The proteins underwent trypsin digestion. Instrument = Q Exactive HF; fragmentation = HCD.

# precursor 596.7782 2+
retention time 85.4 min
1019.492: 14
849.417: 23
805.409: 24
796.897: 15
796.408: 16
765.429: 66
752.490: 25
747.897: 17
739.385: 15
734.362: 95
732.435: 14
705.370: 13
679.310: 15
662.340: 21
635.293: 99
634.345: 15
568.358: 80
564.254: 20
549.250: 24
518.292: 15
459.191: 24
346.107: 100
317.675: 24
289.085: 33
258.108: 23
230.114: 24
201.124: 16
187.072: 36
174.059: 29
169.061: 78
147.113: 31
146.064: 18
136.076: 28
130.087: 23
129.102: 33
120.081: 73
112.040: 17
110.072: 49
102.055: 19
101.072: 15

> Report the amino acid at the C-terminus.
R = arginine.

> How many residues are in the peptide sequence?
11 residues long.

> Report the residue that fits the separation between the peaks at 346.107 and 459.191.
The distance between the peaks is 113.084, which fits the residue mass of leucine or isoleucine (L/I), 113.084.

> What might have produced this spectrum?
(+42.01)-MDGLVAQCSAR (99%)

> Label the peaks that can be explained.
101.072 is imm. Q, 146.064 is a1+, 174.059 is b1+, 289.085 is b2+, 346.107 is b3+, 459.191 is b4+, 564.254 is y5+, 635.293 is y6+, 734.362 is y7+, 1019.492 is y10+